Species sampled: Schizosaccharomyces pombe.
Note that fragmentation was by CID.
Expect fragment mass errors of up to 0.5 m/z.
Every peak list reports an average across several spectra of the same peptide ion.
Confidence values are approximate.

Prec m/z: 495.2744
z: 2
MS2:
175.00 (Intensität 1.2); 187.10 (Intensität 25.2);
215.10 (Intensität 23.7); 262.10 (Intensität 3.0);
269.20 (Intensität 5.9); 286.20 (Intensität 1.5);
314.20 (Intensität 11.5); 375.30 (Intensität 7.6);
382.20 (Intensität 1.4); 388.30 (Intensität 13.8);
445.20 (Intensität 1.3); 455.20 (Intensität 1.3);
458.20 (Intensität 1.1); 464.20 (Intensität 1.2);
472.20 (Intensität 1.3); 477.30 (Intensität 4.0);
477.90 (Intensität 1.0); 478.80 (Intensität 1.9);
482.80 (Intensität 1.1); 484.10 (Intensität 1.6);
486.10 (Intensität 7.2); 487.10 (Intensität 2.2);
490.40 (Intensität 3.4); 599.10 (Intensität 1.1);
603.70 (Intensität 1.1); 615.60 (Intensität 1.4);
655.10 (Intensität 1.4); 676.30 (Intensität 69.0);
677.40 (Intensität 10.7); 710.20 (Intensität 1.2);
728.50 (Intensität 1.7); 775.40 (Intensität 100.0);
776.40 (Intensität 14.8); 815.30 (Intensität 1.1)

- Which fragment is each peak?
  187.10,a2
215.10,b2
262.10,y2
314.20,b3
375.30,y3
388.30,y6++
490.40,y4
676.30,y5
677.40,y5 13C
775.40,y6
776.40,y6 13C

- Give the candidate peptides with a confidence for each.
  TLVWDLSR
Confidence: 0.99